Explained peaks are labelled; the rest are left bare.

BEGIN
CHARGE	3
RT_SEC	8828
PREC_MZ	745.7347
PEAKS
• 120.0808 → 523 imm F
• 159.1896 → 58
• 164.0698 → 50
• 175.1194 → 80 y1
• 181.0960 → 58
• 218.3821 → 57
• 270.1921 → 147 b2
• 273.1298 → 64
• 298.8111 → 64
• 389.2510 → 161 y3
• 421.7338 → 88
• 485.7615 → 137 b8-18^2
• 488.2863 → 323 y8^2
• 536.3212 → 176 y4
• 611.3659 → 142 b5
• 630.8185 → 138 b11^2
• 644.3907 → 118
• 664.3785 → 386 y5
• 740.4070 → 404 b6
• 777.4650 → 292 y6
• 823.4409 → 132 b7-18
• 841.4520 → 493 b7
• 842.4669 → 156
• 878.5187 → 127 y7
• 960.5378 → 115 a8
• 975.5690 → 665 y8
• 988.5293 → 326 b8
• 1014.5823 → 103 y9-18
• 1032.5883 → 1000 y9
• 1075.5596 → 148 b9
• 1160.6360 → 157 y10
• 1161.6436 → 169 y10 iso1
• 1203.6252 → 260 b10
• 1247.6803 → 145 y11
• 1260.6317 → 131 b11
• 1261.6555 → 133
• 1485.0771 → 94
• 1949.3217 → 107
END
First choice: RLPPFETFSQGPTLQFTLR 99%
PTMs: none | Formula: C104H159N27O28 | Error: -1.1 ppm | Organism: Homo sapiens | Order not shown by the fragments: R1-L2, P3-F5, T17-L18

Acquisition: The sample was sourced from Homo sapiens. Experimental condition: run type: fraction series; strain: HEK293; material: cells; dose: 250 µg peptide; fraction: 06. Digestion was done with trypsin. Frag. method: HCD.